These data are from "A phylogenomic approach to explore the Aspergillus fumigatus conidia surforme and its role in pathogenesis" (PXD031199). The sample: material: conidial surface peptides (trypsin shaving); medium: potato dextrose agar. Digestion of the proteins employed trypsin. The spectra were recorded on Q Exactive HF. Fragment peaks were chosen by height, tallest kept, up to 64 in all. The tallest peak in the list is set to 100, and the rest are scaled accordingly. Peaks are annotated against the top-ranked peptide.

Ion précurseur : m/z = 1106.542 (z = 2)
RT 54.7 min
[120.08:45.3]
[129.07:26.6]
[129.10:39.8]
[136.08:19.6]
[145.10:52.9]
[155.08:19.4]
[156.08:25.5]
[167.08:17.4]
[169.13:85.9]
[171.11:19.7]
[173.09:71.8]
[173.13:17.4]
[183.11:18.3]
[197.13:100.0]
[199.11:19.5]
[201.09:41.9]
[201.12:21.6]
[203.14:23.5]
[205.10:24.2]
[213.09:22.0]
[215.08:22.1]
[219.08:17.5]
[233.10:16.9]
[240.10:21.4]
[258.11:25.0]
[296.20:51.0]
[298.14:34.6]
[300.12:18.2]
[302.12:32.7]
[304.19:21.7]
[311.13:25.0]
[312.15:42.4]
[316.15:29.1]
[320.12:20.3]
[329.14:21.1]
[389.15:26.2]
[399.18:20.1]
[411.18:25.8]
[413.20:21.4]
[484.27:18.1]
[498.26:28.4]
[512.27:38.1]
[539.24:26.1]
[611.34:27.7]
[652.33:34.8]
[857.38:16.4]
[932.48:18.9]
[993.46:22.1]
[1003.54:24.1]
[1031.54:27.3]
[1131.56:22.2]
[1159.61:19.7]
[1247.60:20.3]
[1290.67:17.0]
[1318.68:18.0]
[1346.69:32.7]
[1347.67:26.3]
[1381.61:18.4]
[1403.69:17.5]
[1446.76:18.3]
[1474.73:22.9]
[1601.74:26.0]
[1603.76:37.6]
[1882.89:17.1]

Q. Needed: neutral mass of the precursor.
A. The neutral mass is 2211.069 Da, from (m/z − 1.00728) × 2.

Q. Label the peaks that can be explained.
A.
136.08,Imm-Y
173.13,a2
183.11,b2-H2O
201.12,b2
203.14,y2
240.10,int. GAE-H2O
258.11,int. GAE
296.20,int. PVV
298.14,b3-H2O
300.12,int. SDP
304.19,y3
312.15,int. DPV
316.15,b3
399.18,int. SDPV
413.20,b4
484.27,a5
512.27,b5
611.34,b6
1247.60,b11
1346.69,b12
1403.69,b13
1446.76,a14
1474.73,b14
1601.74,y15
1603.76,b15

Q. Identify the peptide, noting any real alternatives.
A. ISDPVVSYRETVGAESSMTAL
Assignment confidence: near certain, 99%

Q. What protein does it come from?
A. Elongation factor 2 (IFM46972_04705, A0A8H3RXQ3, Aspergillus udagawae), residues 612 to 632; number of other genes with the same peptide: 2.